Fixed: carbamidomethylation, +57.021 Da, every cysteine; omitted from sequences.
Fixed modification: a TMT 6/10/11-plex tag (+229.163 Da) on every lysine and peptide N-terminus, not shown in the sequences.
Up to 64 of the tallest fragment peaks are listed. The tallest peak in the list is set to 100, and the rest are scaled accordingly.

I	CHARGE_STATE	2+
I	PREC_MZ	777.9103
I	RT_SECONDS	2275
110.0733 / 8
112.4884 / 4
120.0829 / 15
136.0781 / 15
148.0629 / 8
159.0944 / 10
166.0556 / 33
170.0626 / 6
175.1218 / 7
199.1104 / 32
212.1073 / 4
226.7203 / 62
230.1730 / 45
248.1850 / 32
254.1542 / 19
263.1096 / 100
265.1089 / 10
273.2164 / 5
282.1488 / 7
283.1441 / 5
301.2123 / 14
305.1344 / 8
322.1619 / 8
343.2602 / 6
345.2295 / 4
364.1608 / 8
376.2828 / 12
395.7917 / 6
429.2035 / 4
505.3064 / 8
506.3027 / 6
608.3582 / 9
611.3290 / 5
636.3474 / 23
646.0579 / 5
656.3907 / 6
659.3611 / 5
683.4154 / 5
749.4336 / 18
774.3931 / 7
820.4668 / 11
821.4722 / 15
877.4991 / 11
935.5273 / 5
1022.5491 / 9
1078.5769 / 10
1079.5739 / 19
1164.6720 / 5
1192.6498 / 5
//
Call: AFGMLAGGSGITPM[Oxidation] [confident]
PTMs: oxidation on M14 | Chemical formula: C65[13C]4H112N15[15N]O20S2 | Theoretical neutral mass: 1553.7785 Da | Intensity explained: 51% | Bonds covered: 10 of 13 | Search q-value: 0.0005
What each peak is: 120.0829 imm(F), 166.0556 y1, 199.1104 y2-CH4SO, 230.1730 whole tag, 263.1096 y2, 273.2164 a1, 301.2123 b1, 364.1608 y3, 505.3064 b3, 506.3027 b3 iso1, 608.3582 a4, 636.3474 b4, 749.4336 b5, 820.4668 b6, 877.4991 b7, 1078.5769 b10

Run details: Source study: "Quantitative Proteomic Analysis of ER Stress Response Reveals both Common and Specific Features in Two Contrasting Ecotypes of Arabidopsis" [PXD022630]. organism=Arabidopsis thaliana. Sample details: material: whole seedlings. Peptides were generated by digestion with trypsin. Instrument and fragmentation method: Q Exactive, HCD.